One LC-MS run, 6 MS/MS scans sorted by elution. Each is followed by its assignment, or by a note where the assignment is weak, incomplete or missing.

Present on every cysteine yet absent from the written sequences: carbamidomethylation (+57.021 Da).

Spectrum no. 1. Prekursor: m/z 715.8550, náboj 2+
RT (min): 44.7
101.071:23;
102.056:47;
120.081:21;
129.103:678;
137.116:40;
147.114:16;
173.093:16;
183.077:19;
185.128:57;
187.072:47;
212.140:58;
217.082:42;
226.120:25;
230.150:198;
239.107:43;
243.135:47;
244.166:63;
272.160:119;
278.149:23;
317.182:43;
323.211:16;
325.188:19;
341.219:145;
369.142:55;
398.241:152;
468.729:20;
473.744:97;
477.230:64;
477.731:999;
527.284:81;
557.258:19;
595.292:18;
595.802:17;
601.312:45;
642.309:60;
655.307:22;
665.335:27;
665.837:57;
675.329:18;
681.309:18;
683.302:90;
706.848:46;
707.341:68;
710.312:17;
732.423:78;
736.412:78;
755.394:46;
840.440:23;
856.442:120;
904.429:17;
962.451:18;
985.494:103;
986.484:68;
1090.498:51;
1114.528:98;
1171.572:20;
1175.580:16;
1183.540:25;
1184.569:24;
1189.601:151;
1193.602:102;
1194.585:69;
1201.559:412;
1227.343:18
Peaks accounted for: {"Imm-E": 102.056, "y1-18": 129.103, "y1": 147.114, "b2-18": 212.140, "b2": 230.150, "y2": 244.166, "b3": 317.182, "y3": 341.219, "y4": 398.241, "y5": 527.284, "b5-18": 557.258, "y6": 642.309, "y12^2+": 665.335, "precursor-18^2+": 706.848, "precursor-17^2+": 707.341, "y7": 755.394, "y8": 856.442, "b8": 904.429, "y9": 985.494, "b10": 1090.498, "y10": 1114.528, "y11-18": 1183.540, "y11": 1201.559}
Proposed peptides:
  TKSEETLDEGPPK - almost certain
Formula: C60H99N15O25; Error: +1.3 ppm

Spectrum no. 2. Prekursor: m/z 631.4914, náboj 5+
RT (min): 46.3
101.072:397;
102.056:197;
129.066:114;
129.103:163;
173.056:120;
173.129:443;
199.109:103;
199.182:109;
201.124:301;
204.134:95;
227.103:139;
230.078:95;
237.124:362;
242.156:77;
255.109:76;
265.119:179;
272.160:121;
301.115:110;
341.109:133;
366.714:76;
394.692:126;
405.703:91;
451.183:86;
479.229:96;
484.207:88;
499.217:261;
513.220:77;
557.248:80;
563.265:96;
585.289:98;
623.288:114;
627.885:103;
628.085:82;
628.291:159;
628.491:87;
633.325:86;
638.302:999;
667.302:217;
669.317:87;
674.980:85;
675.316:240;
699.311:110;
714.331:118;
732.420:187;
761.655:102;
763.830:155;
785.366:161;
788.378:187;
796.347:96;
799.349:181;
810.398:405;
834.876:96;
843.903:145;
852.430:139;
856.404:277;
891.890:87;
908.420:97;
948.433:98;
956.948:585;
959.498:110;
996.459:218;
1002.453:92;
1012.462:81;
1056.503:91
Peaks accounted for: {"a1": 101.072, "Imm-E": 102.056, "y1-18": 129.103, "y2": 204.134, "internal-GDG": 230.078, "b3-18": 255.109, "internal-GDGA": 301.115, "y7^2+": 394.692, "b10-18^2+": 484.207, "b5-17": 499.217, "b11-17^2+": 513.220, "b12^2+": 557.248, "precursor-18^5+": 627.885, "precursor-17^5+": 628.085, "precursor-17^5+ isotope": 628.291, "precursor-17^5+ 2nd isotope": 628.491, "y17^3+": 638.302, "b7-17": 667.302, "y7": 788.378, "b8-17": 796.347, "y15^2+": 843.903, "y16^2+": 908.420, "y17-17^2+": 948.433, "y17^2+": 956.948, "y18-17^2+": 1012.462, "y19^2+": 1056.503}
Proposed peptides:
  QGSKDPAEGDGAQPEETPRDGDKPEETQGK - about even

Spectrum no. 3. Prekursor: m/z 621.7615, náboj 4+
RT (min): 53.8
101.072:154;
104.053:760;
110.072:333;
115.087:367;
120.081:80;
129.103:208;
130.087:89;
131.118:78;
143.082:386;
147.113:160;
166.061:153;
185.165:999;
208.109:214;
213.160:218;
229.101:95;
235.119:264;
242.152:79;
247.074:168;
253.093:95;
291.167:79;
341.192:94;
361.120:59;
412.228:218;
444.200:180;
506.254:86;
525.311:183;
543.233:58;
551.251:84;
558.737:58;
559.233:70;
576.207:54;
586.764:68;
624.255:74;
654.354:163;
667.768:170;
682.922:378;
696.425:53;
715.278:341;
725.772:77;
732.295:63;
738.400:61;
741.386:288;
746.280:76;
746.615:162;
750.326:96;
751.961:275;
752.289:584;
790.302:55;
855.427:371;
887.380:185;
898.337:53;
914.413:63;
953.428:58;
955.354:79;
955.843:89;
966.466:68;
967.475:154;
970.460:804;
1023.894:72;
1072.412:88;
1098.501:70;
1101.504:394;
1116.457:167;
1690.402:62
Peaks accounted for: {"Imm-Q": 101.072, "Imm-M": 104.053, "Imm-H": 110.072, "y1-18": 129.103, "y1-17": 130.087, "y1": 147.113, "a2": 185.165, "b2": 213.160, "y3": 291.167, "internal-MND": 361.120, "y8^2+": 444.200, "y5": 506.254, "y10^2+": 558.737, "y11^2+": 624.255, "y12^2+": 667.768, "y18^3+": 682.922, "y19^3+": 715.278, "y7": 750.326, "y8": 887.380, "y17^2+": 955.354, "y18^2+": 1023.894, "y19^2+": 1072.412, "y10": 1116.457}
Proposed peptides:
  VIQPHDDTEDSMNDHEDTNGSK - almost certain
Formula: C98H150N30O44S; Error: +1.0 ppm

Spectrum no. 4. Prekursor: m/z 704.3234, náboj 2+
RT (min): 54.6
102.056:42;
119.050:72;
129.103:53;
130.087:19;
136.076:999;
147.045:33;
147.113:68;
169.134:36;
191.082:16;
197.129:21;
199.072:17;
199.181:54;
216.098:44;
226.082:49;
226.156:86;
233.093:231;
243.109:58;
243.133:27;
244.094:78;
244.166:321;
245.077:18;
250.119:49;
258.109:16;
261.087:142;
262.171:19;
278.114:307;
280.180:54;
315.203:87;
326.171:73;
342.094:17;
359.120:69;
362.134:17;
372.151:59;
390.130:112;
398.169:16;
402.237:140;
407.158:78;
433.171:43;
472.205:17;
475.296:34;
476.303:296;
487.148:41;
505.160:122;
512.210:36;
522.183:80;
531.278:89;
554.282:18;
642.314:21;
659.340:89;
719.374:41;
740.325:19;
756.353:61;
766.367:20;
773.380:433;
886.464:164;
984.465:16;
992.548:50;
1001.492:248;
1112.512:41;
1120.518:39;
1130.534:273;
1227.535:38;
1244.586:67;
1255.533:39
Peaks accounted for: {"Imm-E": 102.056, "y1-18": 129.103, "y1-17": 130.087, "Imm-Y": 136.076, "y1": 147.113, "internal-NE-28": 216.098, "internal-NE-18": 226.082, "y2-18": 226.156, "internal-NQ": 243.109, "internal-NE": 244.094, "y2": 244.166, "internal-ED": 245.077, "a2": 250.119, "internal-QE": 258.109, "b2-17": 261.087, "b2": 278.114, "y3": 315.203, "internal-NED": 359.120, "internal-NQE": 372.151, "b3-17": 390.130, "y4": 402.237, "b3": 407.158, "internal-NEDI": 472.205, "b4-17": 505.160, "b4": 522.183, "y5": 531.278, "y6-17": 642.314, "y6": 659.340, "y7-17": 756.353, "y7": 773.380, "y8": 886.464, "y9-17": 984.465, "y9": 1001.492, "y10": 1130.534, "y11": 1244.586}
Proposed peptides:
  YNEDINQESAPK - almost certain
Formula: C59H90N16O24; Error: +0.6 ppm

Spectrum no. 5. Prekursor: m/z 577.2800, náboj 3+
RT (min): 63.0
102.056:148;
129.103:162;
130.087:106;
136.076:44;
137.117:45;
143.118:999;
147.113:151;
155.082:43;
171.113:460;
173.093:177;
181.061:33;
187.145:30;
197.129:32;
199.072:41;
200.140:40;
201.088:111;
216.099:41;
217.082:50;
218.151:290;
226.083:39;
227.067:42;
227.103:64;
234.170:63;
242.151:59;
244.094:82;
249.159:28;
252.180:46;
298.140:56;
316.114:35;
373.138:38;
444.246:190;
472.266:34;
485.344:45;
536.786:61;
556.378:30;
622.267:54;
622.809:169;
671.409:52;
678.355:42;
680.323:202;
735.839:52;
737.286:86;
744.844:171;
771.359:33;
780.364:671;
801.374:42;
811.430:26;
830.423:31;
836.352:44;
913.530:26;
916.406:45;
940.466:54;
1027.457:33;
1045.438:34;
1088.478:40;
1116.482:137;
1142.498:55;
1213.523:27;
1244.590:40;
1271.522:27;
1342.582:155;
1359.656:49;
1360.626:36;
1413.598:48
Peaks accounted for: {"Imm-E": 102.056, "y1-18": 129.103, "y1-17": 130.087, "a2": 143.118, "y1": 147.113, "b2": 171.113, "internal-AE-28": 173.093, "y2-18": 200.140, "internal-AE": 201.088, "y2": 218.151, "internal-EP": 227.103, "b3": 242.151, "internal-PEA": 298.140, "internal-AED": 316.114, "internal-AEDG": 373.138, "y4": 444.246, "y8^2+": 472.266, "y9^2+": 536.786, "y11^2+": 622.809, "y12^2+": 680.323, "y13-18^2+": 735.839, "y13^2+": 744.844, "y14-18^2+": 771.359, "y14^2+": 780.364}
Proposed peptides:
  AVAEDGDELRTEPEAK - almost certain
Formula: C71H116N20O30; Error: +0.9 ppm

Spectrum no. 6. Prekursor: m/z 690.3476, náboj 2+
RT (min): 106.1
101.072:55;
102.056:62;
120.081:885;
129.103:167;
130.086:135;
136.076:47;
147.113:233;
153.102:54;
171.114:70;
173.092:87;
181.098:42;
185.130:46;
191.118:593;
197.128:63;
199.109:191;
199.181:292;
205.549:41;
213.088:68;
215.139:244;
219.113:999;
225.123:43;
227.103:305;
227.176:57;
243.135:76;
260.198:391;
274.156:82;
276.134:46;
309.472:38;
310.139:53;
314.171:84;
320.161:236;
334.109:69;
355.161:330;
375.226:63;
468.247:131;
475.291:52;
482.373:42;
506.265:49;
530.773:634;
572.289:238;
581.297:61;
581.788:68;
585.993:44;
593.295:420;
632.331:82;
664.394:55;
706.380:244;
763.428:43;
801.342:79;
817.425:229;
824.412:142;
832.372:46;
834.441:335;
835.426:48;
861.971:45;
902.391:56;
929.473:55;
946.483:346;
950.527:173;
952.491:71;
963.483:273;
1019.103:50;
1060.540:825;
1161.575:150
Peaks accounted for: {"Imm-Q": 101.072, "Imm-E": 102.056, "Imm-F": 120.081, "y1-18": 129.103, "y1-17": 130.086, "y1": 147.113, "internal-TP-28": 171.114, "internal-AT": 173.092, "internal-TP-18": 181.098, "a2": 191.118, "internal-TP": 199.109, "b2": 219.113, "internal-PE": 227.103, "y2": 260.198, "b3": 320.161, "internal-SMD": 334.109, "internal-PEQ": 355.161, "y3": 375.226, "internal-PEQI": 468.247, "y4": 506.265, "y9^2+": 530.773, "y10-18^2+": 572.289, "y10^2+": 581.297, "y5": 593.295, "y6": 706.380, "y7": 834.441, "y8": 963.483, "y9": 1060.540, "y10": 1161.575}
Proposed peptides:
  FATPEQISMDLK - almost certain
Formula: C61H98N14O20S; Error: +0.3 ppm

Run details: The sample material stems from Homo sapiens. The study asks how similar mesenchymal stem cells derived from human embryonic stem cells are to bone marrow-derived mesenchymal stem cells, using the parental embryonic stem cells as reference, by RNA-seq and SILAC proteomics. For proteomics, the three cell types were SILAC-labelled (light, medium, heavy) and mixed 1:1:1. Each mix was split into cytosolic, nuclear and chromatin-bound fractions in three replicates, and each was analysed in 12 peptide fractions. Sample details: material: cultured cells; method: SILAC triplex (light, medium, heavy), Q Exactive HCD DDA; mixed cell types: embryonic stem cells, embryonic stem cell-derived MSC, bone marrow-derived MSC; extract: chromatin-bound protein fraction; fraction: 1. Method used for fragmentation: HCD.